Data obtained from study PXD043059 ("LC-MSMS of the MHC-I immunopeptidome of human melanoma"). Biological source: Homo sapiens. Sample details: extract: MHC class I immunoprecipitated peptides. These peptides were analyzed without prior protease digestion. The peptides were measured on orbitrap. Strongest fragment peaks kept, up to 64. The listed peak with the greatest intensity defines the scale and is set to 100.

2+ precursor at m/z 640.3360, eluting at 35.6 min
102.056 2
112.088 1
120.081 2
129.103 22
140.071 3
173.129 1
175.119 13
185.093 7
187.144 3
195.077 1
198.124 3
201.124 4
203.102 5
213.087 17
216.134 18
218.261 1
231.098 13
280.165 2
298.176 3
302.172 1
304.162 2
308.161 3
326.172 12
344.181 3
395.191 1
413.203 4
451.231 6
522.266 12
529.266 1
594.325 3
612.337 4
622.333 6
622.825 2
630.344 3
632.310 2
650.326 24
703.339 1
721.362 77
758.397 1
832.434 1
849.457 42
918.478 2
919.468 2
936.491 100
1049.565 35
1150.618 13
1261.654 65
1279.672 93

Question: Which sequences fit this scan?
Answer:
#1 ETISKAQAFER (confident)

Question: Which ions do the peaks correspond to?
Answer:
- 102.056: a1
- 112.088: immonium R-NH3
- 120.081: immonium F
- 173.129: IS-CO internal
- 175.119: y1
- 198.124: SK-H2O internal
- 201.124: IS internal
- 203.102: a2
- 213.087: b2-H2O
- 216.134: SK internal
- 231.098: b2
- 302.172: TIS internal
- 304.162: y2
- 326.172: b3-H2O
- 344.181: b3
- 413.203: b4-H2O
- 451.231: y3
- 522.266: y4
- 612.337: b6-H2O
- 630.344: b6
- 632.310: y5-H2O
- 650.326: y5
- 721.362: y6
- 758.397: b7
- 832.434: y7-NH3
- 849.457: y7
- 918.478: y8-H2O
- 919.468: y8-NH3
- 936.491: y8
- 1049.565: y9
- 1150.618: y10

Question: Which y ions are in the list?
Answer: y1, y2, y3, y4, y5, y6, y7, y8, y9 and y10.

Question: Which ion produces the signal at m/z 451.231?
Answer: m/z 451.231 = y3; the last 3 residues (FER), charge 1+.